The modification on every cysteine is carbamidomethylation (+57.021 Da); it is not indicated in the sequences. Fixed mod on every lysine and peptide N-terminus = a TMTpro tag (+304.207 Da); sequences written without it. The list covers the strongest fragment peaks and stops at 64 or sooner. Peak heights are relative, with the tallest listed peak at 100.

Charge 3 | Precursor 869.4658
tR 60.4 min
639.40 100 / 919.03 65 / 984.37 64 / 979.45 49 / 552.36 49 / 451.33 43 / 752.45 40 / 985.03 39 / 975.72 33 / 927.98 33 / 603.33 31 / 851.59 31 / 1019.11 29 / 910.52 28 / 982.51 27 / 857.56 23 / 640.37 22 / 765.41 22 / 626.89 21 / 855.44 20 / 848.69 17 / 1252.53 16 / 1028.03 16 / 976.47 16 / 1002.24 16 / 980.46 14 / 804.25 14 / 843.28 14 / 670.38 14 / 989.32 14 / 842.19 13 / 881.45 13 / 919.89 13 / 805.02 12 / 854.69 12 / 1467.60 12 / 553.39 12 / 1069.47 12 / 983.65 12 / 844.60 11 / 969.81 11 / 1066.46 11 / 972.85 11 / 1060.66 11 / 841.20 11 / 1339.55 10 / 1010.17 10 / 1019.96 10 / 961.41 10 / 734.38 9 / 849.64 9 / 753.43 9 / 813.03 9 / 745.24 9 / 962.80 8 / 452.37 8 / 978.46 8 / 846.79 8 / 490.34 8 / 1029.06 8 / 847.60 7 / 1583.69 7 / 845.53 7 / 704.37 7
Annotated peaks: 451.33 (y1) | 452.37 (y1 isotope) | 490.34 (b6²⁺) | 552.36 (y2) | 553.39 (y2 isotope) | 626.89 (b9²⁺) | 639.40 (y3) | 640.37 (y3 isotope) | 670.38 (b10²⁺) | 704.37 (y10-H2O²⁺) | 752.45 (y4) | 753.43 (y4 isotope) | 765.41 (b4) | 813.03 (b12²⁺) | 881.45 (y5) | 919.03 (b14-H2O²⁺) | 927.98 (b14²⁺) | 975.72 (b15-H2O²⁺) | 979.45 (b6) | 980.46 (b6 isotope) | 982.51 (y6) | 983.65 (y6 isotope) | 984.37 (b15²⁺) | 1019.11 (b16-H2O²⁺) | 1066.46 (b7) | 1069.47 (b17-H2O²⁺) | 1252.53 (b9) | 1339.55 (b10) | 1467.60 (b11)
Hits:
1) TEMVTISDASQR[Deamidated]TEISTK	0.90
Modifications: citrullination on R12; Elemental formula: C97[13C]14H190N24[15N]4O40S; Error: -0.4 ppm; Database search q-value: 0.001; Organism: Homo sapiens; Stretches of unproven order: T1-V4, T5-I6, D8-A9

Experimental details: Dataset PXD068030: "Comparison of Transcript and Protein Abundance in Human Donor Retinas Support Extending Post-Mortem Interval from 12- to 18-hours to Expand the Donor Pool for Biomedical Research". The sample is from Homo sapiens. Conditions of this sample: material: retina (macular punch inferior to fovea); mixed in multiplex: post-mortem interval 12 h and 18 h, 7 donors; fraction: high pH fraction 22% acetonitrile. The enzyme used for digestion was trypsin. For these measurements the instrument was Orbitrap Eclipse and fragmentation was done by CID. Fragment tolerance: 0.5 m/z.